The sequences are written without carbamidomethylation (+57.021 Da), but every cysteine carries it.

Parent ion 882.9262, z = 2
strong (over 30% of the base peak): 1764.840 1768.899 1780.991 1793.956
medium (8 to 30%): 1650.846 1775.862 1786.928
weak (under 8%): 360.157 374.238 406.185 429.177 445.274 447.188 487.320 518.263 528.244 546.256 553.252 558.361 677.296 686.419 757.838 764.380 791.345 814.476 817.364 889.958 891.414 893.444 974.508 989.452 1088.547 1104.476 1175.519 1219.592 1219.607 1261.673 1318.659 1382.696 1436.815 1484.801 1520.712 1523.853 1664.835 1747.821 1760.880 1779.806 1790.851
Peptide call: MIDSVMNCQQLANLK
Conf.: 99%
Not ruled out: nothing close
PTMs: only the fixed ones; Formula: C72H125N21O24S3; Monoisotopic mass: 1763.8368 Da; Error: +0.6 ppm; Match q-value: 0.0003; Protein's organism: Mus musculus; Order not fixed by the main ion series: M1-I2, N13-K15
Peaks accounted for: {"precursor": 1764.840, "y10": 1219.592, "y9": 1088.547, "b5-18": 528.244, "y4": 445.274, "y8": 974.508, "y13": 1520.712, "b5": 546.256, "b4": 447.188, "y6": 686.419, "b6": 677.296, "b4-18": 429.177, "y5": 558.361, "a5": 518.263, "y3": 374.238, "y7": 814.476, "b3": 360.157, "y11": 1318.659, "b7": 791.345}

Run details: The biological source of the sample is Mus musculus. Enzyme: trypsin. Recorded on timsTOF Pro 2. Multiply charged fragments may be listed at their singly charged m/z, since the data were charge-deconvoluted.